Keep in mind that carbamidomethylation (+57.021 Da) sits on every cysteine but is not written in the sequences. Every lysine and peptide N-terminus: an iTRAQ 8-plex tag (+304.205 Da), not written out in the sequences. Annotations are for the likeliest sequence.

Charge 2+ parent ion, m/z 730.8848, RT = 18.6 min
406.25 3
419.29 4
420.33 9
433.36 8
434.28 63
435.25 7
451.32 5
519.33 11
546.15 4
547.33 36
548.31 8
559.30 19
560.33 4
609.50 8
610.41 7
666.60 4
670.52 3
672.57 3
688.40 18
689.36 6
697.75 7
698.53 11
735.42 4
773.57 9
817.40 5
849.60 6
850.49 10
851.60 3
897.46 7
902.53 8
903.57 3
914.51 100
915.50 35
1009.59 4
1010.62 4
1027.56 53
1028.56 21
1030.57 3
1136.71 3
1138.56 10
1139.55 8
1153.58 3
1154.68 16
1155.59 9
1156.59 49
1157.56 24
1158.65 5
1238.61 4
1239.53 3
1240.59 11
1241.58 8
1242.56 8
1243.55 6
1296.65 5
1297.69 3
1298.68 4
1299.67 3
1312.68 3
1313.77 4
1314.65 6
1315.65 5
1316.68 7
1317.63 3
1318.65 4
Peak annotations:
a1 406.25
b1 434.28
b1 isotope 435.25
a2 519.33
b2 547.33
b2 isotope 548.31
y4 559.30
y4 isotope 560.33
y5 688.40
y5 isotope 689.36
b4 773.57
y6 817.40
y7-NH3 897.46
b5 902.53
b5 isotope 903.57
y7 914.51
y7 isotope 915.50
y8-H2O 1009.59
y8-NH3 1010.62
y8 1027.56
y8 isotope 1028.56
b6 1030.57
b7 1158.65
Assignment: ELPEEQQQR (confidence 99%)
Mods: only the fixed ones; Chemical formula: C54[13C]7H101N18[15N]O22; Theoretical neutral mass: 1459.7574 Da; Precursor error: -1.6 ppm; Explained intensity: 59%; Measured neutral mass: 1459.755 Da; Order not fixed by the main ion series: Q8-R9

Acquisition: The sample under study is from Rattus rattus. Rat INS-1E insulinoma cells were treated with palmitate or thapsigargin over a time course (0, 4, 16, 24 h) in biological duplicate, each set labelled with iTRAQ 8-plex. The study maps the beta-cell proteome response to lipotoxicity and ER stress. Conditions of this sample: material: INS-1E insulinoma cells; strain: INS-1E. Digestion: trypsin. Instrument used: LTQ Orbitrap Velos. Fragmentation used: CID. Fragment m/z values are accurate only to about 0.5.